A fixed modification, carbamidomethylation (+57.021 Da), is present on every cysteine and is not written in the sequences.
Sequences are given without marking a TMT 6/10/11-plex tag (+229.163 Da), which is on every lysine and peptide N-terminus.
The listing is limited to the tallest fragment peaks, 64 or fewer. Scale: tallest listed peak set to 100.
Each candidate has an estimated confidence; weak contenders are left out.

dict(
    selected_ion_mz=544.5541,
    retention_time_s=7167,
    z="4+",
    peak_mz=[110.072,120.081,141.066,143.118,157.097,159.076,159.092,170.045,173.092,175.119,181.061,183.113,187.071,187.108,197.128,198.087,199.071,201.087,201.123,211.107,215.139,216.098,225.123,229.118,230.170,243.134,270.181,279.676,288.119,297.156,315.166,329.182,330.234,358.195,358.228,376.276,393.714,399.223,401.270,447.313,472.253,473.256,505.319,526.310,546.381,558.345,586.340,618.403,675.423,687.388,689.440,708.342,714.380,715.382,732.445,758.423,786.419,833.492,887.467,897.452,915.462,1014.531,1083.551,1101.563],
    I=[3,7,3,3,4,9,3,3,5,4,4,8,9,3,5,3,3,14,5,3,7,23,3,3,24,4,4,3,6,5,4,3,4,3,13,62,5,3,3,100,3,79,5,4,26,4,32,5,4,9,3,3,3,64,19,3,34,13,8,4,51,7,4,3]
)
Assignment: QDLEAEVSQLTGEVAK (confident)
Formula: C88[13C]8H161N21[15N]2O33
Matched intensity: 88%
Bonds covered: 14 of 15
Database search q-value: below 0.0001
Source protein: Protein diaphanous homolog 1 (DIAPH1, O60610)
Position in protein: 535-550
Observed mass: 2174.187 Da
Residues the ladder does not order: Q9-L10
Marked peaks: y2 at 447.313; b2 at 473.256; b4 at 715.382; y1 at 376.276; b6 at 915.462; b5 at 786.419; b3 at 586.340; y3 at 546.381; cleaved tag at 230.170; internal SQ at 216.098; y5 at 732.445; internal EA at 201.087; y6 at 833.492; b1 at 358.228; a4 at 687.388; internal GE at 187.071; internal TG at 159.076; a6 at 887.467; internal LT at 215.139; b7 at 1014.531; internal TGE at 288.119; internal VSQ-H2O at 297.156; internal DL-CO at 201.123; internal EA-CO at 173.092; internal LT-H2O at 197.128; internal LE at 243.134; b8-H2O at 1083.551; a1 at 330.234; y4 at 675.423; internal VSQ at 315.166; a3 at 558.345; b6-H2O at 897.452; internal SQL at 329.182; internal VS at 187.108; a5 at 758.423; internal SQ-H2O at 198.087; internal TG-H2O at 141.066; internal DL at 229.118; internal LE-H2O at 225.123; b8 at 1101.563

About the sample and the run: The sample was prepared from Homo sapiens. Conditions of this sample: run type: fraction series; material: cells; fraction: 3. Proteolysis: trypsin. The instrument in this experiment was Q Exactive HF; ions were fragmented by HCD.